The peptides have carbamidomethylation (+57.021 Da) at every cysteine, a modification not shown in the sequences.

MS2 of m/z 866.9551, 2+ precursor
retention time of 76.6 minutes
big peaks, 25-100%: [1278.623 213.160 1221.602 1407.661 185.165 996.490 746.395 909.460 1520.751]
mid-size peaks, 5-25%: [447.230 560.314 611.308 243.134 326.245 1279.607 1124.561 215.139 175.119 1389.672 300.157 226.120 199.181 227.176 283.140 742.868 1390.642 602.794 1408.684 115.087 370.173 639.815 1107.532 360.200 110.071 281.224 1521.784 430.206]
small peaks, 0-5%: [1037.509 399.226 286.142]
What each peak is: 175.12 = y1, 360.20 = y3, 447.23 = y4, 560.31 = y5, 746.40 = y6, 909.46 = y7, 996.49 = y8, 1221.60 = y10, 611.31 = y10(2+), 1278.62 = y11, 639.82 = y11(2+), 1407.66 = y12, 1520.75 = y13, 213.16 = b2, 326.25 = b3, 430.21 = y4-NH3, 1107.53 = y9-NH3, 602.79 = y10-NH3(2+), 1390.64 = y12-NH3, 185.17 = a2, 199.18 = int. LL-CO, 215.14 = int. LE-CO, 226.12 = int. PQ, 227.18 = int. LL, 243.13 = int. LE, 283.14 = int. GPQ, 300.16 = int. LEG, 370.17 = int. GPQS
Sequence: VLLEGPQSYWLSNAR
P(correct): 0.99
Modifications: none
Molecular formula: C79H121N21O23
Intensity explained: 90%
Observed mass: 1731.896 Da
Order taken from the database: V1-L2, P6-Q7, N13-A14

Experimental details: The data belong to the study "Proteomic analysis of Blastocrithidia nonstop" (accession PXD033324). Sample conditions: organism: Blastocrithidia nonstop; strain: p57; material: cells; extract: tryptic peptides (FASP). Enzymatic digestion was performed using trypsin. Precursors were fragmented using HCD; instrument: LTQ Orbitrap Elite.